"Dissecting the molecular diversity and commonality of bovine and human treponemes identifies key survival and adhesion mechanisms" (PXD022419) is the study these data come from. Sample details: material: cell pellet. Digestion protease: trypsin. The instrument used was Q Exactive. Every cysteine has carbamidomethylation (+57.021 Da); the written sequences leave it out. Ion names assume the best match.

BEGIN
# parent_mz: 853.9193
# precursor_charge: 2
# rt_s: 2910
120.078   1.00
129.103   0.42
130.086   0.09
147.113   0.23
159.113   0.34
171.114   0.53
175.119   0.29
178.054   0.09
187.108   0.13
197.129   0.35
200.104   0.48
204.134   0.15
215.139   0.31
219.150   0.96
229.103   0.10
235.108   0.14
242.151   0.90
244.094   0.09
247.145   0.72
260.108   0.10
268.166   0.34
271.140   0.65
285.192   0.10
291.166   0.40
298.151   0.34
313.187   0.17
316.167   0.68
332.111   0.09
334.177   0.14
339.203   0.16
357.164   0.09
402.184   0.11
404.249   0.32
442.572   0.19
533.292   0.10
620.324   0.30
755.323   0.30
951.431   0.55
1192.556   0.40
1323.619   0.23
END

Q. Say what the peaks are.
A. 129.10: y(1)-H2O | 130.09: y(1)-NH3 | 147.11: y(1) | 171.11: b(2) | 187.11: y(2)-NH3 | 200.10: int GAA | 204.13: y(2) | 242.15: b(3) | 260.11: int AMG | 271.14: int GAAA | 285.19: a(4) | 291.17: y(3) | 313.19: b(4) | 332.11: int SED | 404.25: y(4) | 533.29: y(5) | 620.32: y(6) | 951.43: y(9) | 1192.56: y(12) | 1323.62: y(13)

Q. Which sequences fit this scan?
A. IGAAAMGAISEDSELSGK - 99%